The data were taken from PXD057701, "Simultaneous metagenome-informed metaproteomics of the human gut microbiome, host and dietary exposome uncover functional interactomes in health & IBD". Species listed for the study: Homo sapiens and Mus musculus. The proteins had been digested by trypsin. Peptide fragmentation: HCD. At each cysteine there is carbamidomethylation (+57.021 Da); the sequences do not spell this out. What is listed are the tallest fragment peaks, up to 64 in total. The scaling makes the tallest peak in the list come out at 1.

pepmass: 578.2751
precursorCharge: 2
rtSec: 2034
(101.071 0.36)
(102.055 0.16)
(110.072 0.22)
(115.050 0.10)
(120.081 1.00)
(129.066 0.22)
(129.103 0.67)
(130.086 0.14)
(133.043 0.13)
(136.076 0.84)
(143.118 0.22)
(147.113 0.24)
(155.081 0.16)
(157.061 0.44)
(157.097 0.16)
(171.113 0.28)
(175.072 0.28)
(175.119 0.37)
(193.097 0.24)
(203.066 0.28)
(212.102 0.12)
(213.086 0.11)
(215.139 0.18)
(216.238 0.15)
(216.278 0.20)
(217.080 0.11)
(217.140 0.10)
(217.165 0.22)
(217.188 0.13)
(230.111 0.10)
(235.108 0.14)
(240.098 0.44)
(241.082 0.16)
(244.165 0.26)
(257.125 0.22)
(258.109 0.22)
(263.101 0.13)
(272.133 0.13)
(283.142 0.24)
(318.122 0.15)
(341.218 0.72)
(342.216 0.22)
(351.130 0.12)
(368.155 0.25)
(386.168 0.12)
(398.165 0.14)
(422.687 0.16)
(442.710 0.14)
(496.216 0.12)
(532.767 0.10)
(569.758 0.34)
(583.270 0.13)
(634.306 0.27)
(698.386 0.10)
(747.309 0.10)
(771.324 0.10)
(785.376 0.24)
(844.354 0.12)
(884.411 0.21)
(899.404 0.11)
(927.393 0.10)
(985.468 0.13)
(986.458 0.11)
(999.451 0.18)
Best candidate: RDLICYCR
Conf.: less likely, 35%
Measured neutral mass: 1154.536 Da
Peaks accounted for:
136.076  immonium Y
175.119  y1
569.758  prec-NH3 2+
884.411  y6
318.122  y2-NH3
442.710  y6 2+
272.133  b2
133.043  immonium C(cam)
386.168  y5 2+
771.324  y5